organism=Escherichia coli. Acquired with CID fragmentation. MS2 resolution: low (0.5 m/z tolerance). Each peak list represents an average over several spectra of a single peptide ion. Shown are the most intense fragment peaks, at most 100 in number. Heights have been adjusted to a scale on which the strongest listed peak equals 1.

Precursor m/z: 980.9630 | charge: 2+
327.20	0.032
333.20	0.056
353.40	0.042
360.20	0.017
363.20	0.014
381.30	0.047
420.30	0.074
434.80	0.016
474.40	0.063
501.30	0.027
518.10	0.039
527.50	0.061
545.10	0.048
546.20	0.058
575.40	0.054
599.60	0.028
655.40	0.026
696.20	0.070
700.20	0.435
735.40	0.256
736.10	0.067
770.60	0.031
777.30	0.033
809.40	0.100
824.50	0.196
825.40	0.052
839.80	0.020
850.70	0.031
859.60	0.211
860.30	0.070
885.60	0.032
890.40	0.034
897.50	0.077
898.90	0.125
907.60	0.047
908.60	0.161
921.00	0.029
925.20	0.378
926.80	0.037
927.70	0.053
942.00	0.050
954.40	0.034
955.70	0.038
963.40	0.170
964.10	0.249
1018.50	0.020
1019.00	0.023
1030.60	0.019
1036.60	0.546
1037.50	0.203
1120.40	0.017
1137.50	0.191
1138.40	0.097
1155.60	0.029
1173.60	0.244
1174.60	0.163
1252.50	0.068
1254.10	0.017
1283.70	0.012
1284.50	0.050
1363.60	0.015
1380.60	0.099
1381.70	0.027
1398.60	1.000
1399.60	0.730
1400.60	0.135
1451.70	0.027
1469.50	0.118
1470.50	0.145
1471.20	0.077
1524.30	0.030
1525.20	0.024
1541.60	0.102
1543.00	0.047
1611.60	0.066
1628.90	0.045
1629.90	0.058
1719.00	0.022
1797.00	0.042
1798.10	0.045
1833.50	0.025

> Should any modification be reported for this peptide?
None to report.

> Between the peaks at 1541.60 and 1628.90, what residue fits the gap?
Here the gap is 87.30, a match for serine (S) with its residue mass of 87.03.

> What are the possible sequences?
NETFAPQHPDQYLSWK
Confidence: secure

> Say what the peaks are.
333.20: y2 +WK, 420.30: y3 +S, 696.20: y5 +YL, 824.50: y6 +Q, 1036.60: y8 +PD, 1173.60: y9 +H, 1398.60: y11 +PQ, 700.20: y11²⁺, 1469.50: y12 +A, 735.40: y12²⁺, 859.60: y14²⁺ +TF, 925.20: b8, 1137.50: b10 +PD, 1541.60: b13 +QYL, 1628.90: b14 +S, 1018.50: y8-H2O, 1155.60: y9-H2O, 1283.70: y10-H2O, 1284.50: y10-NH3, 1380.60: y11-H2O, 1451.70: y12-H2O, 327.20: b3-H2O, 545.10: b5-H2O, 546.20: b5-NH3, 1120.40: b10-NH3, 1611.60: b14-NH3, 898.90: b15-H2O²⁺, 825.40: y6 iso1, 1037.50: y8 iso1, 1138.40: b10 iso1, 1174.60: y9 iso1, 1399.60: y11 iso1

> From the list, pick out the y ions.
y2, y3, y5, y6, y8, y9, y11, y12 and y14.

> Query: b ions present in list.
b8, b10, b13 and b14.